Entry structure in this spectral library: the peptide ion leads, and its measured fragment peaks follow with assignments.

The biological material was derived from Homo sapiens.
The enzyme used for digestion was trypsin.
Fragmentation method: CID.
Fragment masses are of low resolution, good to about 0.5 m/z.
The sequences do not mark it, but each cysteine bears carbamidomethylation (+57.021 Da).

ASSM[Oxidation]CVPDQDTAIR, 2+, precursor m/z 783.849
375.02 (3)
543.21 (4)
553.00 (3)
561.19 (3)
587.95 (4) [y10(2+)]
616.30 (6)
617.23 (4)
634.27 (8) [b6-H2O]
635.18 (3)
652.23 (14) [b6]
653.04 (7) [b6+i]
654.34 (3)
661.21 (3) [y11(2+)]
662.15 (3)
690.79 (3)
703.37 (10) [y6]
704.96 (3) [y12(2+)]
725.46 (4)
729.41 (4)
730.17 (4)
734.98 (9)
747.45 (3)
750.75 (6)
751.65 (7)
752.32 (4)
755.40 (6)
757.48 (3)
759.51 (14)
764.71 (4)
765.60 (4)
766.20 (6)
775.16 (19) [parent-H2O(2+)]
835.32 (3)
915.44 (100) [y8]
916.42 (12) [y8+i]
1006.39 (3)
1174.37 (4)
1208.33 (3) [b11]
1286.54 (4)
1392.51 (5) [b13]
Confidence in the match: 0.99

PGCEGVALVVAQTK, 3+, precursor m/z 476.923
248.10 (8) [y2]
273.48 (8)
323.10 (33)
336.14 (9) [b7(2+)]
362.26 (17)
376.27 (23) [y3]
379.78 (13) [y7(2+)]
392.84 (46) [b8(2+)]
415.69 (10) [y8(2+)]
441.08 (10)
442.21 (72) [b9(2+)]
442.82 (22)
447.23 (68) [y4]
448.13 (11) [y4+i]
458.98 (34)
466.14 (19)
468.26 (19)
470.95 (18) [parent-H2O(3+)]
491.74 (41) [b10(2+)]
499.38 (10)
508.18 (14)
527.23 (8) [b11(2+)]
527.95 (25)
535.19 (8)
546.36 (100) [y5]
547.29 (18) [y5+i]
554.91 (14)
591.44 (14) [b12(2+)]
595.98 (10)
600.31 (20) [b6]
640.37 (8)
645.50 (49) [y6]
646.37 (13) [y6+i]
671.30 (41) [b7]
672.18 (11) [b7+i]
723.49 (13)
784.33 (31) [b8]
785.41 (8) [b8+i]
883.49 (20) [b9]
884.38 (20)
Confidence in the match: 0.99